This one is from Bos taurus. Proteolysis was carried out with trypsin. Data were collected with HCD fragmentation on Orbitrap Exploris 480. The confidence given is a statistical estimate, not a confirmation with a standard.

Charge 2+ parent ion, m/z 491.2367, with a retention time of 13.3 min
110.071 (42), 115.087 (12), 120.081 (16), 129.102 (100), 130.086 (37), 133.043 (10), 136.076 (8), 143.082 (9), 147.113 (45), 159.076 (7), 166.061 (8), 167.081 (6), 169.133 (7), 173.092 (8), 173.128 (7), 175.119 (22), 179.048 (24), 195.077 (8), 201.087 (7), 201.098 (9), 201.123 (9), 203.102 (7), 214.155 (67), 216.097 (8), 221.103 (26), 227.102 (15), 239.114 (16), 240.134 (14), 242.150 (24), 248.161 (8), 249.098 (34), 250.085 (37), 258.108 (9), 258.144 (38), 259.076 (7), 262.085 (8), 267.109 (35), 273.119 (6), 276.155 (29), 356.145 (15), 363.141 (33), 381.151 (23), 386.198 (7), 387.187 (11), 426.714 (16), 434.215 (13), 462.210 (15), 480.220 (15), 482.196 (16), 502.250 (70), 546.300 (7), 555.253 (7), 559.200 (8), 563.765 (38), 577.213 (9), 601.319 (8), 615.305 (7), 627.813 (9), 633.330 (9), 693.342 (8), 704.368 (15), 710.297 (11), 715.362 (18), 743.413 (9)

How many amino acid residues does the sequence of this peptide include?
Its length is 8 residues.

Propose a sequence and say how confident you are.
EHNVPEEK
Estimated confidence: 99%

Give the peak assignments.
110.071 imm. H
129.102 y1-18
130.086 y1-17
147.113 y1
227.102 PE internal
239.114 a2
249.098 b2-18
258.144 y2-18
267.109 b2
276.155 y2
356.145 PEE internal
363.141 b3-18
381.151 b3
387.187 y3-18
426.714 y7(2+)
462.210 b4-18
480.220 b4
502.250 y4
601.319 y5
715.362 y6